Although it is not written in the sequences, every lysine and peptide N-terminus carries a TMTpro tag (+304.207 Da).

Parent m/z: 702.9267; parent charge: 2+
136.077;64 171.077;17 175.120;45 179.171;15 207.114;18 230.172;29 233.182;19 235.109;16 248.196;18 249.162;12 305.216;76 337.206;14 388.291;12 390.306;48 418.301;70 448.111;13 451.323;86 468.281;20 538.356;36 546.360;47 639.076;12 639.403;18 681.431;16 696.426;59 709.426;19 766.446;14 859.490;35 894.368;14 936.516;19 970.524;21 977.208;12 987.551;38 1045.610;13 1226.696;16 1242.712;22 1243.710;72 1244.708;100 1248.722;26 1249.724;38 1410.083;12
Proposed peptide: IQYGTSK (very strong)
Calculated monoisotopic mass: 1403.8270 Da
Precursor error: +8.5 ppm
Explained intensity: 53%
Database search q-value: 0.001
Protein match: SWI/SNF-related matrix-associated actin-dependent regulator of chromatin subfamily A member 1 (Smarca1, Q6PGB8)
Residues: 944-950
Precursor neutral mass: 1403.839 Da
Stretches of unproven order: none
Peak annotations: 451.32 y1, 538.36 y2, 639.40 y3, 696.43 y4, 859.49 y5, 987.55 y6, 418.30 b1, 546.36 b2, 709.43 b3, 766.45 b4, 970.52 y6-NH3, 936.52 b6-H2O, 390.31 a1, 681.43 a3, 136.08 imm. Y, 305.22 intact tag

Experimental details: Taxonomy: Mus musculus. The sample: run type: fraction series; material: hippocampus; fraction: 7. The digest was prepared with trypsin. Peptides were fragmented with HCD and the spectra were recorded on Orbitrap Exploris 480.